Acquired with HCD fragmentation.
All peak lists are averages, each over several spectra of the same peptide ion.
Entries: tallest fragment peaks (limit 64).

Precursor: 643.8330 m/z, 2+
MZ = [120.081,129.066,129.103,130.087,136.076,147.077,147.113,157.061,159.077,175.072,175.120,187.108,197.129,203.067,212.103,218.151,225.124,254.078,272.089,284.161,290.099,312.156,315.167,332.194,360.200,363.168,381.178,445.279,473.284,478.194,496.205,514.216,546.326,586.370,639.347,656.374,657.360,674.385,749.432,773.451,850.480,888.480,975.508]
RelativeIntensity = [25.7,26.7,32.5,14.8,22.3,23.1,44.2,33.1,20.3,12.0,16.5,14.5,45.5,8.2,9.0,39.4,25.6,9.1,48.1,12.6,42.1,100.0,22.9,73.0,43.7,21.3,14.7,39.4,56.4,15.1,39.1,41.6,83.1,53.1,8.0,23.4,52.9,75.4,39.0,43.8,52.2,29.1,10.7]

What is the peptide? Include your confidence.
1. Q[Gln->pyro-Glu]LSSDVQTLNAK (99%)

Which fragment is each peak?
{"y1": 147.113, "y2": 218.151, "y3": 332.194, "y4": 445.279, "y5": 546.326, "y6": 674.385, "y7": 773.451, "y8": 888.480, "y9": 975.508, "b2": 225.124, "b3": 312.156, "b5": 514.216, "y1-H2O": 129.103, "y1-NH3": 130.087, "y3-NH3": 315.167, "y6-H2O": 656.374, "y6-NH3": 657.360, "b4-H2O": 381.178, "b5-H2O": 496.205, "a2": 197.129, "a3": 284.161, "internal SS-CO": 147.077, "internal SS-H2O": 157.061, "internal SS": 175.072, "internal SD": 203.067, "internal SSD-H2O": 272.089, "internal SSD": 290.099}

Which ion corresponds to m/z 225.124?
m/z 225.124 = b2; the first 2 residues (QL), charge 1+.

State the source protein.
Major outer membrane lipoprotein Lpp (lpp, P69776), residues 29 to 40.